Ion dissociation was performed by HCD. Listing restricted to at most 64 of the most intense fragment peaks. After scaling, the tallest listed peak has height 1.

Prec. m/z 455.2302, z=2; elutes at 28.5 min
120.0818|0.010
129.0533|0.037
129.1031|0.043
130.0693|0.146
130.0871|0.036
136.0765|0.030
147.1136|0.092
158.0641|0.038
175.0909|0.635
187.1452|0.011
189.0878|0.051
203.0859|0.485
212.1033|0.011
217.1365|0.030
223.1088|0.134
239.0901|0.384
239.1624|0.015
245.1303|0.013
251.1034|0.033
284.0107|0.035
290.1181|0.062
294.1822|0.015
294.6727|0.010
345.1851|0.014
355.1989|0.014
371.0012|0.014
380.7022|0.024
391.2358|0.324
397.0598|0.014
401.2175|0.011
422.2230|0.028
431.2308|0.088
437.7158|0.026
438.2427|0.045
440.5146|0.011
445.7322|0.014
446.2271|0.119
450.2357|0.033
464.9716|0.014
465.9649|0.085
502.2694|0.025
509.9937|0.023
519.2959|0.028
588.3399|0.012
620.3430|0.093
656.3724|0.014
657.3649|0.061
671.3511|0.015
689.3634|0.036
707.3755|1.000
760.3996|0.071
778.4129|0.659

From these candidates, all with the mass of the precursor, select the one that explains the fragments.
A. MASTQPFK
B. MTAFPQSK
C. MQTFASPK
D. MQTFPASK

A - MASTQPFK.

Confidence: 0.99
Peaks accounted for: 120.0818 [immonium F]; 129.1031 [y1-H2O]; 130.0871 [y1-NH3]; 147.1136 [y1]; 175.0909 [a2]; 189.0878 [int. ST]; 203.0859 [b2]; 217.1365 [int. PF-CO]; 245.1303 [int. PF]; 290.1181 [b3]; 294.1822 [y2]; 345.1851 [y6-H2O(2+)]; 380.7022 [y7-H2O(2+)]; 391.2358 [y3]; 446.2271 [prec-H2O(2+)]; 502.2694 [y4-NH3]; 519.2959 [y4]; 620.3430 [y5]; 689.3634 [y6-H2O]; 707.3755 [y6]; 760.3996 [y7-H2O]; 778.4129 [y7]